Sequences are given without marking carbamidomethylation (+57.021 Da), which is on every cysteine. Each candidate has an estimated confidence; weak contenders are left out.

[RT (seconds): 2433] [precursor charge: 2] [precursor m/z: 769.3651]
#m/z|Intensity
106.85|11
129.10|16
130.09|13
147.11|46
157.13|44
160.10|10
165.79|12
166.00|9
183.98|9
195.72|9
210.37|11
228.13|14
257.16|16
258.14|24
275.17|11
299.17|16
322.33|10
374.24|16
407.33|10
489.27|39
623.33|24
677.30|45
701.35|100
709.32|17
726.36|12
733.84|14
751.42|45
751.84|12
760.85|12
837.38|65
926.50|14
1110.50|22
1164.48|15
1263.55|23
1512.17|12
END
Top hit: ALNEGSHQPDDVQK (confident)
Molecular formula: C63H100N20O25 | Mass error: -0.8 ppm | Share of listed intensity explained: 73% | Bond coverage: 10 of 13 | Observed mass: 1536.716 Da
Annotated peaks: 129.10 y1-H2O | 130.09 y1-NH3 | 147.11 y1 | 157.13 a2 | 228.13 int LN | 257.16 y2-H2O | 258.14 y2-NH3 | 275.17 y2 | 299.17 b3 | 374.24 y3 | 489.27 y4 | 677.30 y12^2+ | 701.35 y6 | 709.32 b7 | 733.84 y13^2+ | 760.85 precursor-NH3^2+ | 837.38 b8 | 1110.50 y10 | 1164.48 b11 | 1263.55 b12

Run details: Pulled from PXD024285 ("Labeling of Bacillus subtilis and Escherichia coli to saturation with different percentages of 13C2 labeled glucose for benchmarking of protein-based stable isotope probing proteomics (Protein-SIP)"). The study covers Escherichia coli and Bacillus subtilis subsp. subtilis 6051-HGW. Sample conditions: strain: K12; material: cells; medium: M9 minimal medium with glucose; treatment: glucose-2-13C labeling; dose: 0% 13C2 glucose (natural abundance). The digesting enzyme was trypsin. Note that the data were acquired on Q Exactive Plus with HCD fragmentation.